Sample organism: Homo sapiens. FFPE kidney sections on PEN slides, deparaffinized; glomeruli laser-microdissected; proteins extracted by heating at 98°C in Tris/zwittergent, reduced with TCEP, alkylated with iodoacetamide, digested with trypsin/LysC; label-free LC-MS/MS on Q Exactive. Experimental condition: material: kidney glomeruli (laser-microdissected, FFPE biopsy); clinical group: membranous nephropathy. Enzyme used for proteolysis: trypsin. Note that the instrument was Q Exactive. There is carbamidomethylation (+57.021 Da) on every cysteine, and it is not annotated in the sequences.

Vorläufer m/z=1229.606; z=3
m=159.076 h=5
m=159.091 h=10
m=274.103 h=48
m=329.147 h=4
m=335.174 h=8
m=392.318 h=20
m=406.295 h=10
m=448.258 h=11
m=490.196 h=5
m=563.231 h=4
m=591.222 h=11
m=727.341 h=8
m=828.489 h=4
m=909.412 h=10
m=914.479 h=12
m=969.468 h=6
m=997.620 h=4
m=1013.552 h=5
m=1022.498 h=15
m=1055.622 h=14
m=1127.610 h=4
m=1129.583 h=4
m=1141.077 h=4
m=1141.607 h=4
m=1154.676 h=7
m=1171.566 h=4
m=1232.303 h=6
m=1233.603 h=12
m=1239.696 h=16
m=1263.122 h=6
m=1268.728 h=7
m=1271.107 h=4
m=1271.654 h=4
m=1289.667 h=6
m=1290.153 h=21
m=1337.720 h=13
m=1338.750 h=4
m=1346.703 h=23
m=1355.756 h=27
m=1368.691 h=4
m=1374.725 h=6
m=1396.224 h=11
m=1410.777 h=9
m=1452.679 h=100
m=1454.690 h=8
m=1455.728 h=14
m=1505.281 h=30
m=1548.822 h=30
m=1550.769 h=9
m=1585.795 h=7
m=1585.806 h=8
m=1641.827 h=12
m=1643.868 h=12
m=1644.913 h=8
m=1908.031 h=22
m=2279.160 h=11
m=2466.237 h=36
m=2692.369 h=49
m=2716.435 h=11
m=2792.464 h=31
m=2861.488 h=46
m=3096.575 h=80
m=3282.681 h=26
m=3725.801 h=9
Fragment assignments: nothing assigned
Interpretation: none found
Measured neutral mass: 3685.796 Da